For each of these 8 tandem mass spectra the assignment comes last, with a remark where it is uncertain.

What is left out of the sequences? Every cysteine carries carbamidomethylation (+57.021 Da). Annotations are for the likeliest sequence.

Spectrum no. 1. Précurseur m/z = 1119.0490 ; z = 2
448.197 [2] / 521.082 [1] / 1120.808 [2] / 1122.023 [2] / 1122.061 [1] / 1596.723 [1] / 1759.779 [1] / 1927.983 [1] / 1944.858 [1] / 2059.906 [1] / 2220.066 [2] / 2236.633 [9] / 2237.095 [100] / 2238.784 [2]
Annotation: 448.197 is b3 +YFH, 2237.095 is precursor
Likeliest peptide: YFHVQLQLEQLQEENYR (0.60)

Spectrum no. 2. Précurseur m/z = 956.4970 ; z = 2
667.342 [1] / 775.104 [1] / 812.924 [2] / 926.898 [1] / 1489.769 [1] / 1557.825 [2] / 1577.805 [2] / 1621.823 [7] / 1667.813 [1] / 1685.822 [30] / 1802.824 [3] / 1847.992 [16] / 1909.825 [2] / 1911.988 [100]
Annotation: 1685.822 is y13, 1621.823 is y13-CH4SO, 1667.813 is y13-H2O, 1911.988 is precursor
Likeliest peptide: LIPHM(ox)HSIIQYM(ox)LQR (0.60)

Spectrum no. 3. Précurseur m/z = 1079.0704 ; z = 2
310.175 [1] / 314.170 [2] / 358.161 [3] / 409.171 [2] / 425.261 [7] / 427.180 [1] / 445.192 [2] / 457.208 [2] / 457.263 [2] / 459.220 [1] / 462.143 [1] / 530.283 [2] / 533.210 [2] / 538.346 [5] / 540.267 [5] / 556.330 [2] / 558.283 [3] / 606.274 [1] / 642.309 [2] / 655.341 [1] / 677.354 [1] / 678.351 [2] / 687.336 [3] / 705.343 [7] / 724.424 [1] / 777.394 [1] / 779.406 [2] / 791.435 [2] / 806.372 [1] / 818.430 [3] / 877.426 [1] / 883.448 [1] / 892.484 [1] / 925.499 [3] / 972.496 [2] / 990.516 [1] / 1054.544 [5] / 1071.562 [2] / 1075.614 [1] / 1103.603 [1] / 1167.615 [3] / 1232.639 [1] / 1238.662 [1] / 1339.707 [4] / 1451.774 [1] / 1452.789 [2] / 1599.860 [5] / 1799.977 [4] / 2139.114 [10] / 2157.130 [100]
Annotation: 425.261 is y3 +HLR, 538.346 is y4 +I, 724.424 is y5 +W, 925.499 is y7 +NS, 1054.544 is y8 +E, 1167.615 is y9 +I, 1238.662 is y10 +A, 1339.707 is y11 +T, 1452.789 is y12 +L, 1599.860 is y13 +F, 1799.977 is y15 +SL, 358.161 is b3 +EEV, 445.192 is b4 +S, 558.283 is b5 +L, 705.343 is b6 +F, 818.430 is b7 +L, 990.516 is b9 +TA, 1103.603 is b10 +I, 1232.639 is b11 +E, 791.435 is y13-H2O++, 427.180 is b4-H2O, 540.267 is b5-H2O, 687.336 is b6-H2O, 972.496 is b9-H2O, 530.283 is a5, 677.354 is a6, 2157.130 is precursor, 314.170 is int(AIE)
Likeliest peptide: EEVSLFLTAIENSWIHLR (0.99)

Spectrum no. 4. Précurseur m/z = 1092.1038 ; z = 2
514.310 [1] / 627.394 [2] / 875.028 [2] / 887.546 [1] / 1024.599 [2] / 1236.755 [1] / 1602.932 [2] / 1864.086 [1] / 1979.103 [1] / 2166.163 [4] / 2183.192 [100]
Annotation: 514.310 is y4, 627.394 is y5 +L, 887.546 is y7 +FL, 1024.599 is y8 +H, 1236.755 is y10 +IV, 875.028 is y15++, 1864.086 is y16 +D, 1979.103 is y17 +D, 2183.192 is precursor
Likeliest peptide: GFDDGTLLQIVHFLLNKPR (0.90)

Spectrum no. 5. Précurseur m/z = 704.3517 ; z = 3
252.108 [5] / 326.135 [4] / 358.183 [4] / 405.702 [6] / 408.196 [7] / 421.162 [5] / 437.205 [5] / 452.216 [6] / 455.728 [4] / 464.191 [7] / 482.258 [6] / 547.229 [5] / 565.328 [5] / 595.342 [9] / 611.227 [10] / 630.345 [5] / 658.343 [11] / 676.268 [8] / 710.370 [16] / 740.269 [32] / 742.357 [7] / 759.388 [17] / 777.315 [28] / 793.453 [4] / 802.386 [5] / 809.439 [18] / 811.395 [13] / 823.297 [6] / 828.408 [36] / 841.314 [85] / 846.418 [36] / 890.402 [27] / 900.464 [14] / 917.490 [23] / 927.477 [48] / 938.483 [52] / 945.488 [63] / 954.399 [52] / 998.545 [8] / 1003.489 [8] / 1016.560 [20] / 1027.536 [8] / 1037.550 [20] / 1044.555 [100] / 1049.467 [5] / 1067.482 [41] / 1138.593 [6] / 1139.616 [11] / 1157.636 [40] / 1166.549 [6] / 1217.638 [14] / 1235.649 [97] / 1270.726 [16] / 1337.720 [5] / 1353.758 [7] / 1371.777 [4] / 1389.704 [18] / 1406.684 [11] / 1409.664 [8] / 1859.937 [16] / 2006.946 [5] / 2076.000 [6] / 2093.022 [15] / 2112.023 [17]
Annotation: 464.191 is y3 +CER, 611.227 is y4 +M(ox), 740.269 is y5 +E, 841.314 is y6 +T, 421.162 is y6++, 954.399 is y7 +L, 1067.482 is y8 +L, 1166.549 is y9 +V, 1859.937 is y16, 252.108 is b2 +NH, 408.196 is b4 +GV, 658.343 is b6 +LH, 759.388 is b7 +T, 846.418 is b8 +S, 945.488 is b9 +V, 1044.555 is b10 +V, 1157.636 is b11 +L, 1270.726 is b12 +L, 1371.777 is b13 +T, 547.229 is y4-CH4SO, 676.268 is y5-CH4SO, 777.315 is y6-CH4SO, 823.297 is y6-H2O, 890.402 is y7-CH4SO, 1003.489 is y8-CH4SO, 1049.467 is y8-H2O, 1389.704 is y12-CH4SO, 742.357 is b7-NH3, 828.408 is b8-H2O, 927.477 is b9-H2O, 1027.536 is b10-NH3, 1353.758 is b13-H2O, 630.345 is a6, 917.490 is a9, 1016.560 is a10
Likeliest peptide: NHGVLHTSVVLLTEM(ox)CER (0.99)

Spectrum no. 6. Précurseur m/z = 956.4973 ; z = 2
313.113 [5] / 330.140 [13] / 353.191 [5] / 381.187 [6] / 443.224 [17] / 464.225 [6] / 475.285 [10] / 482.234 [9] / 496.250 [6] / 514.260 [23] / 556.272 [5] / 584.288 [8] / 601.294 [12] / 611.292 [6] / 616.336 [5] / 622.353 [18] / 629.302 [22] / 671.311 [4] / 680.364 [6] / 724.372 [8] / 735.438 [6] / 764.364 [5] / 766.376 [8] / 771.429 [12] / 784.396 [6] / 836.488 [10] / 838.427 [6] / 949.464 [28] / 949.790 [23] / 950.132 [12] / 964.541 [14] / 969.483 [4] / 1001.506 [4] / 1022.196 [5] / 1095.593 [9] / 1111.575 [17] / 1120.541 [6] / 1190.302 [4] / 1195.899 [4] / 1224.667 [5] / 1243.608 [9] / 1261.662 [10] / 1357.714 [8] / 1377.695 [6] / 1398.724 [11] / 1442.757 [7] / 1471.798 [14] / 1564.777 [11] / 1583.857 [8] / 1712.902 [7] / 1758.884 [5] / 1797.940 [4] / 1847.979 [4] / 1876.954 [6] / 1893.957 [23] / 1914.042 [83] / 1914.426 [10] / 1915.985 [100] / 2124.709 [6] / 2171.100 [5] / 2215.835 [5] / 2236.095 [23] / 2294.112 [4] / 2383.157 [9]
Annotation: 475.285 is y4, 622.353 is y5 +F, 735.438 is y6 +L, 836.488 is y7 +T, 964.541 is y8 +Q, 1111.575 is y9 +M(ox), 1224.667 is y10 +I, 1398.724 is y12 +SS, 1797.940 is y16, 330.140 is b3 +NSQ, 443.224 is b4 +L, 514.260 is b5 +A, 601.294 is b6 +S, 313.113 is b3-NH3, 496.250 is b5-H2O
Likeliest peptide: NSQLASSIM(ox)QTLFSQLK (0.99)

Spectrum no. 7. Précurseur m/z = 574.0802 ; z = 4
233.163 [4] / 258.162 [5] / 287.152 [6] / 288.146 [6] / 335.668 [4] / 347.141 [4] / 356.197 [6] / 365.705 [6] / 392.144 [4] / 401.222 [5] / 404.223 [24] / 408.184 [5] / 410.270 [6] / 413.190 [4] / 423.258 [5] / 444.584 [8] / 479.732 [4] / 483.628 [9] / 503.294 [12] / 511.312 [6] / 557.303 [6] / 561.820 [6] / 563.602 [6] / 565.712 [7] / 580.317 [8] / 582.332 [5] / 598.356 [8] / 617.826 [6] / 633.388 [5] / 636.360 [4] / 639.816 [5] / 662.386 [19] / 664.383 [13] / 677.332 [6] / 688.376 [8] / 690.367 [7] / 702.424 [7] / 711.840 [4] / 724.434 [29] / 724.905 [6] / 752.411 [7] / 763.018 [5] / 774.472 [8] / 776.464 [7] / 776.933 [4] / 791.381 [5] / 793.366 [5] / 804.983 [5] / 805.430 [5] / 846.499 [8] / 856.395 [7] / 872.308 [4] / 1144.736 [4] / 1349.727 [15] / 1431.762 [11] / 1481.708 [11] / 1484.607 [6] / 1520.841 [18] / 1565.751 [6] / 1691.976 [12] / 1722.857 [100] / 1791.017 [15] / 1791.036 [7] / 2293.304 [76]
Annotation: 404.223 is y4, 503.294 is y5 +V, 688.376 is y7 +NA, 1349.727 is y13, 724.905 is y14++ +V, 288.146 is b2 +MR, 774.472 is b6, 423.258 is b7++ +A, 724.434 is b12++, 1791.017 is b16, 664.383 is b18+++ +VT, 557.303 is y6-NH3, 1431.762 is y14-NH3, 2293.304 is precursor
Likeliest peptide: MRLLFLAVLRPHTGNAVTAGR (0.90)

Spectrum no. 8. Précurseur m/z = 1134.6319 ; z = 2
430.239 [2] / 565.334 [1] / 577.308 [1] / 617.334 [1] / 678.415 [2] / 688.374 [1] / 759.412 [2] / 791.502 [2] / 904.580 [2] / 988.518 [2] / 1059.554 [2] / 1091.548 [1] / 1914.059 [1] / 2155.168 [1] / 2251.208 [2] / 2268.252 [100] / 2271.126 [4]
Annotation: 430.239 is y4, 577.308 is y5 +F, 1091.548 is y11, 1914.059 is y19, 2155.168 is y22 +PGS, 565.334 is b6, 678.415 is b7 +I, 791.502 is b8 +L, 904.580 is b9 +I, 2268.252 is precursor
Likeliest peptide: LPGSPLILIVSSGPSSSVFPASR (0.90)

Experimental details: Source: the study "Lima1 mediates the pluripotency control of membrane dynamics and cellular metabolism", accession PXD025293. Sample species: Mus musculus. Enzyme: trypsin. Mass spectrometer used: timsTOF Pro. Charge deconvolution was applied to those fragments whose charge was readable.